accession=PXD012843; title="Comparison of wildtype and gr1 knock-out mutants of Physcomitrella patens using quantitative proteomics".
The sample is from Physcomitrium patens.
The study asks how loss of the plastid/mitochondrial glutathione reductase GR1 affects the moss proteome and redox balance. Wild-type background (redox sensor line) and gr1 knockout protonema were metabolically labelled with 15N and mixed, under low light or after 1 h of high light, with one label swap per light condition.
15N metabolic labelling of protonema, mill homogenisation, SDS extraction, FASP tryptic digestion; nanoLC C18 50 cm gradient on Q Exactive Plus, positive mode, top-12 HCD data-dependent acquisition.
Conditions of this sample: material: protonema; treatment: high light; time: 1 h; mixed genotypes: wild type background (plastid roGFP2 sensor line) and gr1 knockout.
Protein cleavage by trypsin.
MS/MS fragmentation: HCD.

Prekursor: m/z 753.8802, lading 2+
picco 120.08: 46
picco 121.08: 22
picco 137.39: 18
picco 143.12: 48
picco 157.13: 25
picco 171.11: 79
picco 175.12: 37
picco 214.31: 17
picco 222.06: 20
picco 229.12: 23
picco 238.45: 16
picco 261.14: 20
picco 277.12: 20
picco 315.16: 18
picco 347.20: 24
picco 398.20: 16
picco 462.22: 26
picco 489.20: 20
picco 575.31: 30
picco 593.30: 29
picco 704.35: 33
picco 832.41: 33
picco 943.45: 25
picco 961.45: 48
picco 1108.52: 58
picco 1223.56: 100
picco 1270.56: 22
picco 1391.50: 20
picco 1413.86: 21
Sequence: VAIDFEQELDTAR (about even) or VALDFEQELDTAR (about even)
Observed mass: 1505.746 Da
Peak assignments (first sequence):
picco 120.08: 46 <immonium F>
picco 121.08: 22 <unknown>
picco 137.39: 18 <unknown>
picco 143.12: 48 <a_2>
picco 157.13: 25 <unknown>
picco 171.11: 79 <b_2>
picco 175.12: 37 <y_1>
picco 214.31: 17 <unknown>
picco 222.06: 20 <unknown>
picco 229.12: 23 <int. ID>
picco 238.45: 16 <unknown>
picco 261.14: 20 <unknown>
picco 277.12: 20 <int. FE>
picco 315.16: 18 <unknown>
picco 347.20: 24 <y_3>
picco 398.20: 16 <unknown>
picco 462.22: 26 <y_4>
picco 489.20: 20 <unknown>
picco 575.31: 30 <y_5>
picco 593.30: 29 <unknown>
picco 704.35: 33 <y_6>
picco 832.41: 33 <y_7>
picco 943.45: 25 <y_8-H2O>
picco 961.45: 48 <y_8>
picco 1108.52: 58 <y_9>
picco 1223.56: 100 <y_10>
picco 1270.56: 22 <unknown>
picco 1391.50: 20 <unknown>
picco 1413.86: 21 <unknown>